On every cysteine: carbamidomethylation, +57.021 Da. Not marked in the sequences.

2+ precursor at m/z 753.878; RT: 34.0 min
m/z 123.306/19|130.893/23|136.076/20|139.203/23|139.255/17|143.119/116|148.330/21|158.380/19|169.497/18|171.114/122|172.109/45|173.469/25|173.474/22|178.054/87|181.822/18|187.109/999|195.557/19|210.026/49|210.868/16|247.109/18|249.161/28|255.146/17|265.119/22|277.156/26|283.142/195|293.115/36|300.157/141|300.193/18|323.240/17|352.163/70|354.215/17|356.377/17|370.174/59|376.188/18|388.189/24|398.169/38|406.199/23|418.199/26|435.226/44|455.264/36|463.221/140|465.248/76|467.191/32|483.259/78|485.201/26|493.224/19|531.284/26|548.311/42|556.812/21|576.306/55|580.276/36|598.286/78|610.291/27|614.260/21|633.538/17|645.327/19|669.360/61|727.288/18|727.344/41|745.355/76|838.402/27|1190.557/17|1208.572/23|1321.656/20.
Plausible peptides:
* GIEYIFDPGQSLPA, 0.99
PTMs: none | Chemical formula: C70H103N15O22 | Bonds covered: 7 of 13 | Taxon: Kuenenia stuttgartiensis | Measured neutral mass: 1505.741 Da | Cleavage: one end was not made by the enzyme
Ions assigned:
mz,ion
136.08,Y immonium
143.12,a2
171.11,b2
187.11,y2
249.16,int. YI-CO
265.12,int. EY-CO
277.16,int. YI
283.14,int. PGQ
293.12,int. EY
300.16,b3
300.19,y3
370.17,int. PGQS
376.19,int. IFD
388.19,int. IEY-H2O
398.17,int. DPGQ
406.20,int. IEY
435.23,a4
463.22,b4
483.26,int. PGQSL
548.31,a5
576.31,b5
669.36,y7
838.40,b7

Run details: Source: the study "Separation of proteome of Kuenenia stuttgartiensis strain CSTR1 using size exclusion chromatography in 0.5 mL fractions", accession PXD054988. The specimen is from Candidatus Kuenenia stuttgartensis. Experimental condition: run type: fraction series; strain: CSTR1; material: cell extract; extract: size exclusion fraction F17 (0.5 mL); fraction: F17. Digestion: trypsin. These are HCD spectra acquired on Orbitrap Fusion.